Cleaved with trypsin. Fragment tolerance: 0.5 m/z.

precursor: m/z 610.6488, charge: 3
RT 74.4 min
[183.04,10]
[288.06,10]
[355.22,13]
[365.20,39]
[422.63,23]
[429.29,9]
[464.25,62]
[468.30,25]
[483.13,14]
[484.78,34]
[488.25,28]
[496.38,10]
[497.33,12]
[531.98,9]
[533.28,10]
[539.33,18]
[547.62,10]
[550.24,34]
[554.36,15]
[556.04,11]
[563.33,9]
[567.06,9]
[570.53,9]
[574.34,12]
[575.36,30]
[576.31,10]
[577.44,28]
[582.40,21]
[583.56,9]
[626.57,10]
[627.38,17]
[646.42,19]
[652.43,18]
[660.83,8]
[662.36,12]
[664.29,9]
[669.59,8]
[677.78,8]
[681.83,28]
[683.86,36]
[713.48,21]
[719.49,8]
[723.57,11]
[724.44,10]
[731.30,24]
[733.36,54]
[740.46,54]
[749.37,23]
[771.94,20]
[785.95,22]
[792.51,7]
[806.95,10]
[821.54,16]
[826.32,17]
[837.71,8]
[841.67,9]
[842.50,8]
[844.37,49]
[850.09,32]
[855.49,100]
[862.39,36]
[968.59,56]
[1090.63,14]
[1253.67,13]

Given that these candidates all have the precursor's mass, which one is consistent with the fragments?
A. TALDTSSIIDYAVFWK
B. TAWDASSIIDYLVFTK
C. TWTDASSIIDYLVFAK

It's C: TWTDASSIIDYLVFAK. Matched b and y ion counts: 2 for A, 2 for B and 17 for C.

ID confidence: very strong
Identified fragments:
b_2 288.06
y_3 365.20
y_4 464.25
y_8++ 484.78
b_9++ 488.25
b_5 575.36
b_5 M+1 576.31
y_5 577.44
b_11++ 627.38
b_6 662.36
b_12++ 683.86
b_7-H2O 731.30
b_13++ 733.36
y_6 740.46
b_7 749.37
y_14++ 771.94
b_14++ 806.95
b_8-H2O 844.37
y_7 855.49
b_8 862.39
y_8 968.59
b_10 1090.63
b_11 1253.67